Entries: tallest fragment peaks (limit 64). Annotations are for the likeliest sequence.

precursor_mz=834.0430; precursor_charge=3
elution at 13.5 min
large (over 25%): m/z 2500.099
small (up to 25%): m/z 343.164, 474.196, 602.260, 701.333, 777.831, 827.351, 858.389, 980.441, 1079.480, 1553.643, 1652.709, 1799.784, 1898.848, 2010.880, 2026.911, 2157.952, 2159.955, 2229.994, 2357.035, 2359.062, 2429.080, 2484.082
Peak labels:
343.164: b4
474.196: b5
602.260: b6
701.333: b7
858.389: y8
1079.480: y19^2
1553.643: y14
1652.709: y15
1799.784: y16
1898.848: y17
2026.911: y18
2157.952: y19
2429.080: y22
2500.099: parent
Matches:
1. AAEAMQVFVNHNSDQGPN(deam)GHGYR, 0.75

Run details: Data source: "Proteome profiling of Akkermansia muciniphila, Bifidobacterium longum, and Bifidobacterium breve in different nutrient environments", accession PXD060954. Species: Akkermansia muciniphila ATCC BAA-835. Enzyme: trypsin. Measured on timsTOF Pro.